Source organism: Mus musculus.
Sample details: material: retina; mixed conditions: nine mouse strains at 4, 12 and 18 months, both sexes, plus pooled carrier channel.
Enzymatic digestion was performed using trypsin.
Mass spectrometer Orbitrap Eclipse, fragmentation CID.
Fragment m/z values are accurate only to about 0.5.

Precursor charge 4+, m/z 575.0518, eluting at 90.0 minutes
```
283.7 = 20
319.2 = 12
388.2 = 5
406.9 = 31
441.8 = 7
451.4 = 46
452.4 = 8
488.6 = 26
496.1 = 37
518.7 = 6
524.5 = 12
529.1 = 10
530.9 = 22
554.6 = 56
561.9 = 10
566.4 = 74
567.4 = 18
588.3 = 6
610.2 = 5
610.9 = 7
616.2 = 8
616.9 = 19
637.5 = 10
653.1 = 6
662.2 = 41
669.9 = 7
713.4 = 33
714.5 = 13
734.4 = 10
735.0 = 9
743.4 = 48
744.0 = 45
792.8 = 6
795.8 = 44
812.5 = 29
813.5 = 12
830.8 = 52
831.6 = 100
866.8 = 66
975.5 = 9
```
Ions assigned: 283.7 y2++ or b3++, 319.2 y3++, 406.9 b5++, 441.8 y9+++, 451.4 y1+, 452.4 y1+ 13C, 496.1 y10+++, 524.5 y7++, 529.1 y11+++, 561.9 b7++, 566.4 y2+ or b3+, 588.3 y8++, 616.9 b8-H2O++, 637.5 y3+, 653.1 y9-H2O++, 662.2 y9++, 713.4 b4+, 714.5 b4+ 13C, 743.4 y10++, 792.8 y11++, 795.8 b11++, 812.5 b5+, 813.5 b5+ 13C, 830.8 b12++, 866.8 y12++ or b13++, 975.5 b6+
Sequence: [TMTpro]-GFGFVYFQSHDAADK[TMTpro], probability 0.99
Mods: a TMTpro tag on the N-terminus and a TMTpro tag on K15
Calculated monoisotopic mass: 2296.1774 Da
Error: +0.3 ppm
Matched intensity: 67%
Bond coverage: 8 of 14
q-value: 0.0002
Organism: Mus musculus
Precursor neutral mass: 2296.178 Da